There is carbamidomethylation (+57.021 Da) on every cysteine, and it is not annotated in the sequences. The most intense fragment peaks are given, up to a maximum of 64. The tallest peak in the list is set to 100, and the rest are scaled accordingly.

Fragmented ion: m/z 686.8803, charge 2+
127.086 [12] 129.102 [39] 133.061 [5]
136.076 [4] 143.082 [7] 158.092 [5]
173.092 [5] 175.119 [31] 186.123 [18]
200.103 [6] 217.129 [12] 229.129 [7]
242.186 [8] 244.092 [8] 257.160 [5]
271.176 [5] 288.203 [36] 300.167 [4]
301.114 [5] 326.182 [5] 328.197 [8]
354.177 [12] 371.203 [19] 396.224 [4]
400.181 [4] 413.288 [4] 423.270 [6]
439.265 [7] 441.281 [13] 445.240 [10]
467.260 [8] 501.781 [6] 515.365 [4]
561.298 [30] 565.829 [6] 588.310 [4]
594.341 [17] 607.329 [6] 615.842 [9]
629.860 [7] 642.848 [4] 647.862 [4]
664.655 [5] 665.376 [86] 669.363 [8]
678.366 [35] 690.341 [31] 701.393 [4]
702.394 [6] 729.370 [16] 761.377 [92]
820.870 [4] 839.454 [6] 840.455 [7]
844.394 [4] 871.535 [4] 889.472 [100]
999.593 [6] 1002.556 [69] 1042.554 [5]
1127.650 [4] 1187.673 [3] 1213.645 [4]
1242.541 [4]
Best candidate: (carb)-AAGKLKAEGSEIR
Estimated confidence: 0.99
Lower-ranked matches: none
Modifications: carbamylation on the N-terminus | Chemical formula: C57H101N19O20 | Calculated mass: 1371.7470 Da | Precursor error: -0.7 ppm | Backbone bonds with an ion: 10 of 12 | Protein: Protein disulfide-isomerase (P4HB, P07237) | Organism: Homo sapiens | Neutral mass: 1371.746 Da | Residues whose order the peaks leave open: G9-E11
Fragment assignments:
- y8, 889.472
- y7, 761.377
- y9, 1002.556
- y2, 288.203
- parent-NH3 2+, 678.366
- y6, 690.341
- y1, 175.119
- y5, 561.298
- b4, 371.203
- int(GK), 186.123
- y11 2+, 594.341
- b4-NH3, 354.177
- y8 2+, 445.240
- b5-NH3, 467.260
- int(KL), 242.186
- y12 2+, 629.860
- y9 2+, 501.781
- y10 2+, 565.829
- y2-NH3, 271.176
- int(AGK), 257.160
- a2, 158.092
- y11, 1187.673

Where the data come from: This sample is of Homo sapiens origin. Sample conditions: clinical group: histologically normal; time: adult; material: natural killer cells; extract: basic reversed-phase peptide fractionation; method: basic reversed-phase fractionation, LTQ Orbitrap Elite; fraction: 15. Protein cleavage by trypsin. The fragments were produced by HCD.